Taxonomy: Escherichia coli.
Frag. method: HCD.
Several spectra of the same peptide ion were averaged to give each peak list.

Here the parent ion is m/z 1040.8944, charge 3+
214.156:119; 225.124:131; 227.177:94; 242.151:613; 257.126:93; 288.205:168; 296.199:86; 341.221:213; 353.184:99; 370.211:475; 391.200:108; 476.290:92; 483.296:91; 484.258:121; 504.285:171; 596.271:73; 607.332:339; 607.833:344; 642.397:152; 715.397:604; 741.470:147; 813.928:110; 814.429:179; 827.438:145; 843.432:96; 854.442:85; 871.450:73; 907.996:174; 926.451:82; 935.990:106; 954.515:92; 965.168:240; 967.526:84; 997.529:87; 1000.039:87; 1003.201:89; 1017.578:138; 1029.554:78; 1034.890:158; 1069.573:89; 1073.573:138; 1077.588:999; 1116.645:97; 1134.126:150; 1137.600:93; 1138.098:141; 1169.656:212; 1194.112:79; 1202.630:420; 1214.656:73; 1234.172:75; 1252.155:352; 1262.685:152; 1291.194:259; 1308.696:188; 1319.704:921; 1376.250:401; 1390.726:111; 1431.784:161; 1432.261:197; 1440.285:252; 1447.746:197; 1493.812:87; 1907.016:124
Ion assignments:
1077.59,y18(2+)
1319.70,y24(2+)
242.15,b2
370.21,b3
1376.25,y25(2+)
1291.19,y23(2+)
1440.29,y26(2+)
1169.66,y20(2+)
908.00,y15(2+)
288.21,y2
1034.89,parent-H2O(3+)
642.40,y5
1262.69,y22(2+)
1134.13,y19(2+)
741.47,y6
1017.58,y8
225.12,b2-NH3
214.16,a2
353.18,b3-NH3
1116.65,y9
257.13,QQ internal
483.30,b4
1003.20,y27(3+)
854.44,b9
967.53,b10
1234.17,y21(2+)
Assignment: LQQLGGGEAIPLEGREENIVFEVPKELR, probability 99%
Calculated mass: 3119.6615 Da; Explained intensity: 51%; Protein: 4-hydroxy-3-methylbut-2-enyl diphosphate reductase (ispH, P62623); Location: 282-309; Species: Escherichia coli; Order not fixed by the main ion series: P11-E13, G14-I19, F21-E22, P24-E26, L27-R28